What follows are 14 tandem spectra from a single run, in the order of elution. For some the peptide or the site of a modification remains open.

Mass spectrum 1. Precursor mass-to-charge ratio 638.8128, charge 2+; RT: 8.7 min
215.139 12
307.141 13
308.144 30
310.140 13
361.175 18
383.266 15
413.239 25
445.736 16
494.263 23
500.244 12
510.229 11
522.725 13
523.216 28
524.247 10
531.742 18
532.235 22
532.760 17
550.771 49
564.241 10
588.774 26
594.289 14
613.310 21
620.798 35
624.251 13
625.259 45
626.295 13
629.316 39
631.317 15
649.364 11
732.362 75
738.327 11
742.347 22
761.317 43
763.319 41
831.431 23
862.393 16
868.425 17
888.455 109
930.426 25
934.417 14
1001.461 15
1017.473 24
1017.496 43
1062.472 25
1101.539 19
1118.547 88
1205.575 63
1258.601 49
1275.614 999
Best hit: ASTEGVTHFAEK [99%]
Formula: C55H85N15O20; Monoisotopic mass: 1275.6095 Da; Mass error: +1.2 ppm; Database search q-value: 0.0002; Species: Akkermansia muciniphila; Peptide ends: one end was not made by the enzyme
Labelled peaks: y4 at 494.263; y5 +H at 631.317; y6 +T at 732.362; y7 +V at 831.431; y8 +G at 888.455; y9 +E at 1017.496; y10 +T at 1118.547; y11 +S at 1205.575; b9 at 930.426; b10 +A at 1001.461; y5-18 at 613.310; y9-18(2+) at 500.244; y10-18(2+) at 550.771; y11-18(2+) at 594.289

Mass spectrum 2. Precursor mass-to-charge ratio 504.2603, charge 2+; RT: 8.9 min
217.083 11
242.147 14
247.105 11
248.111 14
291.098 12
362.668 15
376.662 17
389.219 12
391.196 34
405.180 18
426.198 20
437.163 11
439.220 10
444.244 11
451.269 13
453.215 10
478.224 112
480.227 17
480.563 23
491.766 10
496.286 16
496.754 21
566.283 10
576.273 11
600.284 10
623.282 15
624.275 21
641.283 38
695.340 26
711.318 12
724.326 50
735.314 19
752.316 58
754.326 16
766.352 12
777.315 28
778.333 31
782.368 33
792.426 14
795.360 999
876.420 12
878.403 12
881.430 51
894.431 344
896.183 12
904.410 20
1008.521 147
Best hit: IVAT[Dehydrated]YSSER [90%]
Formula: C44H70N12O15; Monoisotopic mass: 1006.5084 Da; Mass error: -2.3 ppm; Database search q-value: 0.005; Species: Akkermansia muciniphila
Labelled peaks: y3 +SER at 391.196; y4 +S at 478.224; y5 +Y at 641.283; y6 +T[Dehydrated] at 724.326; y6(2+) at 362.668; y7 +A at 795.360; y8 +V at 894.431; y5-18 at 623.282; y7-17 at 778.333; y8-18 at 876.420; internal SE at 217.083; internal T[Dehydrated]Y at 247.105; internal AT[Dehydrated]YS at 405.180

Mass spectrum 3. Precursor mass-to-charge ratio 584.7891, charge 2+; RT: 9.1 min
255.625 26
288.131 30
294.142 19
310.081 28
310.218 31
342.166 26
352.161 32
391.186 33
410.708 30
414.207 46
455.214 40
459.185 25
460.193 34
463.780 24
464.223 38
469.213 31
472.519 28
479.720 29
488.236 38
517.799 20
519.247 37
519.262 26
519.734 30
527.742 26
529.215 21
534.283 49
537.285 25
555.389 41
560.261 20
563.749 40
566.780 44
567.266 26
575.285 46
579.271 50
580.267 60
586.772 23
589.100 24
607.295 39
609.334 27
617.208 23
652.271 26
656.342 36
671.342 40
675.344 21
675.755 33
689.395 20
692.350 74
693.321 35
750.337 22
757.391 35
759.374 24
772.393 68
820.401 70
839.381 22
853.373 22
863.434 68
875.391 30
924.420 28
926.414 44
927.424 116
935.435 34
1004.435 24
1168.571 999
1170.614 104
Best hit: IQSM[Oxidation]LTSDTR isolated at M+1 [90%]
Formula: C46H82N14O19S; Monoisotopic mass: 1166.5601 Da; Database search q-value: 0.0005; Species: Akkermansia muciniphila
Labelled peaks: y3 +DTR at 391.186; y5 +TS at 579.271; y6 +L at 692.350; y7 +M[Oxidation] at 839.381; y8 +S at 926.414; y9(2+) +Q at 527.742; b4-17 at 459.185; b7-18 at 759.374; b8-17 at 875.391; prec-18(2+) at 575.285; y8 13C at 927.424

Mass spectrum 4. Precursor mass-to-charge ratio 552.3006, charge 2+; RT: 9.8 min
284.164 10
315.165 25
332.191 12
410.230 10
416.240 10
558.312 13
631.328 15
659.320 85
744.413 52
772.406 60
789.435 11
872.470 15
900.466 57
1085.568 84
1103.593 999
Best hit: RTWTNLQGK [85%]
Formula: C48H78N16O14; Monoisotopic mass: 1102.5883 Da; Mass error: -1.5 ppm; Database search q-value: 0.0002; Species: Akkermansia muciniphila; Peptide ends: one end was not made by the enzyme
Labelled peaks: y3 +QGK at 332.191; b5 at 659.320; b6 +L at 772.406; b7 +Q at 900.466; y3-17 at 315.165; a3 at 416.240; a5 at 631.328; a6 at 744.413; a7 at 872.470; prec at 1103.593

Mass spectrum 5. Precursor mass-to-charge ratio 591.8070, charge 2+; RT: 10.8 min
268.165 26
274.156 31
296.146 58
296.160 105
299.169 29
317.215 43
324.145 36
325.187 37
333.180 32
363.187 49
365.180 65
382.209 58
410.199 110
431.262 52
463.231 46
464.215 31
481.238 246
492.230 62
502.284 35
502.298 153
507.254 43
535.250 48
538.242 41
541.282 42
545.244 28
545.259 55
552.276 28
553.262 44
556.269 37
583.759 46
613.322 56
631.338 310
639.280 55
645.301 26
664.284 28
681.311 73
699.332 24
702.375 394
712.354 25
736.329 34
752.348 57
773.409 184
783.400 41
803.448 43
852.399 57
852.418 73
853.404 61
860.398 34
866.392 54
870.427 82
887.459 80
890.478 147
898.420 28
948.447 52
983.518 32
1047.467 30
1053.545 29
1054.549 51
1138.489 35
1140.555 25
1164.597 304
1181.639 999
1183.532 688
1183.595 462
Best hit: [Glu->pyro-Glu]-EALNAAEANVAK [75%]
Labelled peaks: y3 +VAK at 317.215; y4 +N at 431.262; y5 +A at 502.298; y6 +E at 631.338; y7 +A at 702.375; y8 +A at 773.409; y9 +N at 887.459; b3 +[Glu->pyro-Glu]-EAL at 296.160; b4 +N at 410.199; b5 +A at 481.238; b6 +A at 552.276; b7 +E at 681.311; b8 +A at 752.348; b9 +N at 866.392; y6-18 at 613.322; y9-17 at 870.427; y10-17 at 983.518; y11-18 at 1053.545; y11-17 at 1054.549; b5-18 at 463.231; b5-17 at 464.215; b6-17 at 535.250; b7-17 at 664.284; b10-17 at 948.447; a3 at 268.165; a4 at 382.209; internal ALN at 299.169

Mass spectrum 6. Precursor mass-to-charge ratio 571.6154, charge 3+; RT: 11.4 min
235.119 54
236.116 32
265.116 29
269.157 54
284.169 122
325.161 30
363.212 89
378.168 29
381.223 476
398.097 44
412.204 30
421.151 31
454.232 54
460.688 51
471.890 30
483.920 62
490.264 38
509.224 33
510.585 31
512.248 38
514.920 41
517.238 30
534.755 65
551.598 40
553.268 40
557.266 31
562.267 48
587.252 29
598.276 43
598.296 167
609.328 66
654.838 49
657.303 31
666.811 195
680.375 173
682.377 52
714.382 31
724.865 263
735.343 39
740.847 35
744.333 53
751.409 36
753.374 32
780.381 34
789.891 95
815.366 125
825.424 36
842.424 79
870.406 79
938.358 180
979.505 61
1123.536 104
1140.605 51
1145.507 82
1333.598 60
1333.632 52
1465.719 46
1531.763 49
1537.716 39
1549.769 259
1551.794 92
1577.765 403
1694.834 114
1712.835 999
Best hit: YTGT[Dehydrated]IASGHYAIDPHK [85%]
Formula: C78H113N21O23; Monoisotopic mass: 1711.8318 Da; Mass error: -4.3 ppm; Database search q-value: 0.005; Species: Akkermansia muciniphila
Labelled peaks: y2 +HK at 284.169; y3 +P at 381.223; y5 +ID at 609.328; y6 +A at 680.375; y11(2+) at 598.296; y12(2+) +I at 654.838; y14(2+) +GT[Dehydrated] at 724.865; y15 +T at 1549.769; b2 +YT at 265.116; b9 at 870.406; b10(2+) +Y at 517.238; b13(2+) +AID at 666.811; y3-18 at 363.212; y7-18 at 825.424; y15-18 at 1531.763; prec at 1712.835

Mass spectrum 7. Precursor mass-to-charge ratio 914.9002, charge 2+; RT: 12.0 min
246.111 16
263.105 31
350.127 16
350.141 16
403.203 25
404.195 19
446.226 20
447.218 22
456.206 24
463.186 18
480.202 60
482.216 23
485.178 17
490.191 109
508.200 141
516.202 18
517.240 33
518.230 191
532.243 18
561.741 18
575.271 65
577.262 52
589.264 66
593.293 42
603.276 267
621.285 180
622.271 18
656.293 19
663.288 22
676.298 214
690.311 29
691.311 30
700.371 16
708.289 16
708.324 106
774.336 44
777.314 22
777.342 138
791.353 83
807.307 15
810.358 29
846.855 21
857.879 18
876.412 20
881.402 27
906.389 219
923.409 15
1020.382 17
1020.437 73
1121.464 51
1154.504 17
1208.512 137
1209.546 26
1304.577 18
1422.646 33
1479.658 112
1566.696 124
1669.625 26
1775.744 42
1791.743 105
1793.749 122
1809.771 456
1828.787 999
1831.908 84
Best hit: DFSGTLSTNETSAN[Deamidated]NNR [70%]; else DFSGTLSTNETSANNN[Deamidated]R [15%]; else DFSGTLSTNETSANN[Deamidated]NR [10%]
Species: Akkermansia muciniphila
Labelled peaks, assuming the first: y3 +NNR at 403.203; y4 +N[Deamidated] at 518.230; y5 +A at 589.264; y6 +S at 676.298; y7 +T at 777.342; y8 +E at 906.389; y9 +N at 1020.437; y10 +T at 1121.464; y11 +S at 1208.512; y13 +TL at 1422.646; y14 +G at 1479.658; y15 +S at 1566.696; b2 +DF at 263.105; b3 +S at 350.141; b5 +GT at 508.200; b6 +L at 621.285; b7 +S at 708.324; b9 +TN at 923.409; y12-17 at 1304.577; b5-18 at 490.191; b6-18 at 603.276; b7-18 at 690.311; b8-18 at 791.353; a6 at 593.293; prec at 1828.787

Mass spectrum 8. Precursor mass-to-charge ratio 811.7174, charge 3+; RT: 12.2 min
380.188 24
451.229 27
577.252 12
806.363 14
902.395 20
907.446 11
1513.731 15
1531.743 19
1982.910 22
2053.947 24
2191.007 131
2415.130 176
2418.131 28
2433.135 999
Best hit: ELHADSGVVLTASHNPSHDN[Deamidated]GFK [50%]
Labelled peaks: y8 at 902.395; y10(2+) +HN at 577.252; y19 at 1982.910; y20 +A at 2053.947; y21 +H at 2191.007; b3 +ELH at 380.188; b4 +A at 451.229; b15 at 1531.743; b15-18 at 1513.731; prec at 2433.135

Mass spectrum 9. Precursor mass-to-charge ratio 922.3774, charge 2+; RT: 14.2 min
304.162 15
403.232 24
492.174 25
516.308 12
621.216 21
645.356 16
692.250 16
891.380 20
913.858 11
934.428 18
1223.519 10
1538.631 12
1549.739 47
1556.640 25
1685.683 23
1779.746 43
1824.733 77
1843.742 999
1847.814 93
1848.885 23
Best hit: TGEGM[Oxidation]EAW[Dioxidation]C[Carbamidomethyl]EEIVER [40%]
Labelled peaks: y2 +ER at 304.162; y3 +V at 403.232; y4 +I at 516.308; y5 +E at 645.356; y7 +C[Carbamidomethyl]E at 934.428; y9 +AW[Dioxidation] at 1223.519; y12 +GM[Oxidation]E at 1556.640; y13 +E at 1685.683; b5 at 492.174; b6 +E at 621.216; b7 +A at 692.250; y12-18 at 1538.631; prec-17(2+) at 913.858; prec at 1843.742

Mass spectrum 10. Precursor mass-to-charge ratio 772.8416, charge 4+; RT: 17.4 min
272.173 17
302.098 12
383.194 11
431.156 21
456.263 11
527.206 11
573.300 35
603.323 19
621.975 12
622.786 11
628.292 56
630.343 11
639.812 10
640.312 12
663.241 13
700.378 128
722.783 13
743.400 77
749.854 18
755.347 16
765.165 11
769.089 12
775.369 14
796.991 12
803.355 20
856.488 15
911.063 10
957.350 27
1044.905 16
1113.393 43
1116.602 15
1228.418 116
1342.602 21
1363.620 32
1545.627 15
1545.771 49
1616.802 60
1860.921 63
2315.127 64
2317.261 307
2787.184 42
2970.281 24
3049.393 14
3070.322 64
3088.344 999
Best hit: TTVGDGGGEVSDDPFGGGGESSSGLKPMPSIR with a calcium ion in place of two protons (+37.947 Da) (unlocalised) [40%]
Labelled peaks: y5 at 603.323; y6 +P at 700.378; y12(2+) at 630.343; y17 at 1616.802; y19 +PF at 1860.921; y29 at 2787.184; b12 at 1113.393; b13 +D at 1228.418; y31-17 at 2970.281; prec at 3088.344

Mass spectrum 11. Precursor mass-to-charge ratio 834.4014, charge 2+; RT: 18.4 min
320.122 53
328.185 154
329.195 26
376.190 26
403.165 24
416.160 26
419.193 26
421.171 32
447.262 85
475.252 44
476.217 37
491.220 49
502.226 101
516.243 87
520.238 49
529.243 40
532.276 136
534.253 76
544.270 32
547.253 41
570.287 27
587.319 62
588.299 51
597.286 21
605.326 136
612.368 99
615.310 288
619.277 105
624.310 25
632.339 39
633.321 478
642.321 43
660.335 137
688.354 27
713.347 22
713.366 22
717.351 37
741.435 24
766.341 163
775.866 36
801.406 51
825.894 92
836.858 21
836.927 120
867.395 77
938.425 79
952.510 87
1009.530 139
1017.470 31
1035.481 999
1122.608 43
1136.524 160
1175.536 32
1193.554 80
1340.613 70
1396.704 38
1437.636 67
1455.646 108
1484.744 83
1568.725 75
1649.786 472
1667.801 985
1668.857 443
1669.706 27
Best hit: VLDFGTPATFQDNSR [99%]
Formula: C73H110N20O25; Monoisotopic mass: 1666.7951 Da; Mass error: -4.1 ppm; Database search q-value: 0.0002; Species: Akkermansia muciniphila; Peptide ends: one end was not made by the enzyme
Labelled peaks: y3 +NSR at 376.190; y4 +D at 491.220; y5 +Q at 619.277; y6 +F at 766.341; y7 +T at 867.395; y8 +A at 938.425; y9 +P at 1035.481; y10 +T at 1136.524; y11 +G at 1193.554; y11(2+) at 597.286; y12 +F at 1340.613; y13 +D at 1455.646; y14 +L at 1568.725; b3 +VLD at 328.185; b4 +F at 475.252; b5 +G at 532.276; b6 +T at 633.321; b8 +PA at 801.406; y9-18 at 1017.470; y11-18 at 1175.536; y13-18 at 1437.636; y14-18(2+) at 775.866; b6-18 at 615.310; a6 at 605.326; prec-17(2+) at 825.894; prec at 1667.801; internal DFG at 320.122; internal DFGT at 421.171

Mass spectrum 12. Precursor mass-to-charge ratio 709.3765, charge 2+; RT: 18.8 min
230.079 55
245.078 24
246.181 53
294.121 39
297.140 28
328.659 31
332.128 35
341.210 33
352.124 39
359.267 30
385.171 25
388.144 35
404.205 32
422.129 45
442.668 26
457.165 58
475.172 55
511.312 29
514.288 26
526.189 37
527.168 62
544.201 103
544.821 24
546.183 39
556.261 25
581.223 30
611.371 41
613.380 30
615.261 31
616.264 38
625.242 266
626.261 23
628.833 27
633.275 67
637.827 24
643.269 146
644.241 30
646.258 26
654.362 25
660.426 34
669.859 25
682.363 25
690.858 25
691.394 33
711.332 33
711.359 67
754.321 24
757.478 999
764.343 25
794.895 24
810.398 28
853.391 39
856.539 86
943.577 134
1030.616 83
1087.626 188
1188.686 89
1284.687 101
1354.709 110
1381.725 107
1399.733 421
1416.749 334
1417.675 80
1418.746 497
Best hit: NN[Deamidated]TGSSVPLSTLVK [55%]; else N[Deamidated]NTGSSVPLSTLVK [45%]
Species: Akkermansia muciniphila
Labelled peaks, assuming the first: y2 +VK at 246.181; y3 +L at 359.267; y6 +LST at 660.426; y7 +P at 757.478; y8 +V at 856.539; y9 +S at 943.577; y10 +S at 1030.616; y11 +G at 1087.626; y12 +T at 1188.686; b2 +NN[Deamidated] at 230.079; b4 +TG at 388.144; b5 +S at 475.172; b5-18 at 457.165; b6-18 at 544.201; b7-18 at 643.269; b7-17 at 644.241; b9-18 at 853.391; internal PLSTLV at 611.371

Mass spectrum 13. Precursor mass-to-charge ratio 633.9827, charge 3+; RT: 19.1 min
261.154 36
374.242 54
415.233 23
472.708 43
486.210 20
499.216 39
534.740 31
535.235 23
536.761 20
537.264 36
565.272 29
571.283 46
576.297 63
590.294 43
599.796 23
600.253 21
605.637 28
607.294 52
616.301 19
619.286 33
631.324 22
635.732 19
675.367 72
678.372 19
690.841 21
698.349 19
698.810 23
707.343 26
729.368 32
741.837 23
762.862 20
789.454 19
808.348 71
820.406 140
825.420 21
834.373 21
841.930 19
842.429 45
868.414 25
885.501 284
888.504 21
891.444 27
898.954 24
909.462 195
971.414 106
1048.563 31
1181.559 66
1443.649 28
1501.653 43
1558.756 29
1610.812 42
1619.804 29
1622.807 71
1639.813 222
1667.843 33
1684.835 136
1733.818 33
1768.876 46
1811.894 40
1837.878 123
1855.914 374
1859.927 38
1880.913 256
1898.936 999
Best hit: SQGGIQGVTYPIVSDINK with an aluminium ion in place of three protons (+23.958 Da); the site is not settled [40%]
Labelled peaks: y2 +NK at 261.154; y3 +I at 374.242; y5 +SD[Cation:Al] at 600.253; y8 +PIV at 909.462; y9(2+) +Y at 536.761; y13(2+) at 729.368; y16 +GGI at 1684.835; b6 at 571.283; b16 at 1639.813; y8-18 at 891.444; y15-17 at 1610.812; y16-17 at 1667.843

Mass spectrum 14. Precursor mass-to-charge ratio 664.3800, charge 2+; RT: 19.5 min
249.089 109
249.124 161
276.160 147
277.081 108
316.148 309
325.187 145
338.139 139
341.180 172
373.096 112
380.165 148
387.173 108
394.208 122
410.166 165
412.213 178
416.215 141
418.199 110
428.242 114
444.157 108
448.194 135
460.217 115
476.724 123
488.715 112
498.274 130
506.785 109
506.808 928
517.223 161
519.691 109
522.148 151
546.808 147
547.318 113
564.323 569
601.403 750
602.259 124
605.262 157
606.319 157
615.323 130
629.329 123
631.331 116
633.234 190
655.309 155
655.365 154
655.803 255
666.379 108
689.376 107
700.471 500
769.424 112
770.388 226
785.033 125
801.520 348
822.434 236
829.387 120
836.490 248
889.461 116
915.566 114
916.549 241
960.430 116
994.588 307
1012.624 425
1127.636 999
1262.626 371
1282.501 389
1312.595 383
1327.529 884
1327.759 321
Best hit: SIDPNTVLLVTR [99%]
Formula: C58H102N16O19; Monoisotopic mass: 1326.7507 Da; Mass error: -4.0 ppm; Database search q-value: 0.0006; Species: Akkermansia muciniphila; Peptide ends: one end was not made by the enzyme
Labelled peaks: y5 at 601.403; y6 +V at 700.471; y7 +T at 801.520; y8 +N at 915.566; y9 +P at 1012.624; y9(2+) at 506.808; y10 +D at 1127.636; y10(2+) at 564.323; b3 +SID at 316.148; y9-18 at 994.588; b8-18 at 822.434; prec-18(2+) at 655.365; prec at 1327.759

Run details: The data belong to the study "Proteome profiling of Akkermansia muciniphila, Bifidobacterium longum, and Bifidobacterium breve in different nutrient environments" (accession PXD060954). Organism of origin: Akkermansia muciniphila ATCC BAA-835. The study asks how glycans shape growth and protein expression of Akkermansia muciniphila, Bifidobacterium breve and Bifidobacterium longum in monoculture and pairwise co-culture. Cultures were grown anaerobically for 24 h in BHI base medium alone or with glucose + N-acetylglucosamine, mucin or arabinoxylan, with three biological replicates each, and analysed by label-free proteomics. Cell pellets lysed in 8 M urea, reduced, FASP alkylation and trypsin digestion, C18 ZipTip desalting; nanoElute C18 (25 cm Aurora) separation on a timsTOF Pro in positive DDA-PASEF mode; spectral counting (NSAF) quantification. Sample details: strain: ATCC BAA-835; treatment: monoculture; medium: BHI base medium; material: cell pellet; time: 24 h. Digest: trypsin. Which instrument? timsTOF Pro.